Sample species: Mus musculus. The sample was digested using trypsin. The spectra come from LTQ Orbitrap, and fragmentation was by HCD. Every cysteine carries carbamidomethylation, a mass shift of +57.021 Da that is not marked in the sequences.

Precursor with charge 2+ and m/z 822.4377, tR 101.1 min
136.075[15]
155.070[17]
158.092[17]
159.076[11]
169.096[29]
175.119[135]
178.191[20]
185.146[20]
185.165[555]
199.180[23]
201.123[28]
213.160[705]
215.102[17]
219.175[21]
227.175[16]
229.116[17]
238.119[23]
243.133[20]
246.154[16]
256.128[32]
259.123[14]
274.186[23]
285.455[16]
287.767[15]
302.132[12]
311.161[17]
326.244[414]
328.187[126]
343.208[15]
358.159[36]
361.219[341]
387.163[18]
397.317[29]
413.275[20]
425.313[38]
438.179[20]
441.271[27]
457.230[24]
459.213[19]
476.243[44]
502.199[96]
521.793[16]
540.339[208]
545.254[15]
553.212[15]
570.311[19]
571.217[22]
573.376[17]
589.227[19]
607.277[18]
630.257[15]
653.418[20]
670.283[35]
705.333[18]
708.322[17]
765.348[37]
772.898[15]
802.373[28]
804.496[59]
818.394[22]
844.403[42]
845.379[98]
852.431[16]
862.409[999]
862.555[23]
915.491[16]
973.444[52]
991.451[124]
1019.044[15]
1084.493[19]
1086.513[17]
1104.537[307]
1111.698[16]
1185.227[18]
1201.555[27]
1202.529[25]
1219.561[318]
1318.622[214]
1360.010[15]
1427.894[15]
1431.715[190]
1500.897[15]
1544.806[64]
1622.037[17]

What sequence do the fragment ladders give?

Since the precursor at m/z 822.4377 has charge 2+, its neutral mass is 1642.861 Da.

y ions: C-terminus first, starting mass water plus a proton (19.018):
y1 175.119: +156.101 = R
y2 274.186: +99.067 = V
y3 361.219: +87.033 = S
y4 476.243: +115.024 = D
y5 607.277: +131.034 = M
y6 708.322: +101.045 = T
y7 765.348: +57.026 = G
y8 862.409: +97.061 = P
y9 991.451: +129.042 = E
y10 1104.537: +113.086 = L/I
y11 1219.561: +115.024 = D
y12 1318.622: +99.061 = V
y13 1431.715: +113.093 = L/I
y14 1544.806: +113.091 = L/I
From the last y ion to the intact peptide (MH+): 99.06 = a mass that would fit V

b series read N-terminus first; origin at a proton (1.007):
b2 213.160: +212.153 = tentatively L/I + V, order unknown
b3 326.244: +113.084 = L/I
b4 425.313: +99.069 = V
b5 540.339: +115.026 = D
b6 653.418: +113.079 = L/I

Sequence with mass gaps: <gap 99.06>LLVDLEPGTMDSVR. L stands for leucine or isoleucine, which have the same mass.

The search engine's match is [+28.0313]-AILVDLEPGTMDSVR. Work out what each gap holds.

99.06 Da is [+28.0313]-A, whose residues add up to 99.068.
Calculated mass 1642.860 Da; observed 1642.861 Da.

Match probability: 0.90
Interpreted peaks:
175.119 → y1 +R
274.186 → y2 +V
361.219 → y3 +S
476.243 → y4 +D
607.277 → y5 +M
708.322 → y6 +T
765.348 → y7 +G
862.409 → y8 +P
991.451 → y9 +E
1104.537 → y10 +L
1219.561 → y11 +D
1318.622 → y12 +V
1431.715 → y13 +L
1544.806 → y14 +I
772.898 → y14^2
213.160 → b2 +[+28.0313]-AI
326.244 → b3 +L
425.313 → b4 +V
540.339 → b5 +D
653.418 → b6 +L
158.092 → y1-NH3
343.208 → y3-H2O
459.213 → y4-NH3
844.403 → y8-H2O
845.379 → y8-NH3
973.444 → y9-H2O
1086.513 → y10-H2O
1201.555 → y11-H2O
1202.529 → y11-NH3
185.165 → a2
397.317 → a4
159.076 → GT internal
199.180 → IL-CO internal
201.123 → DL-CO internal
215.102 → VD internal
227.175 → IL internal
229.116 → DL internal
238.119 → PGT-H2O internal
243.133 → LE internal
256.128 → PGT internal
302.132 → DSV internal
328.187 → LVD internal
358.159 → DLE internal
441.271 → ILVD internal
457.230 → VDLE internal
502.199 → PGTMD internal
589.227 → PGTMDS internal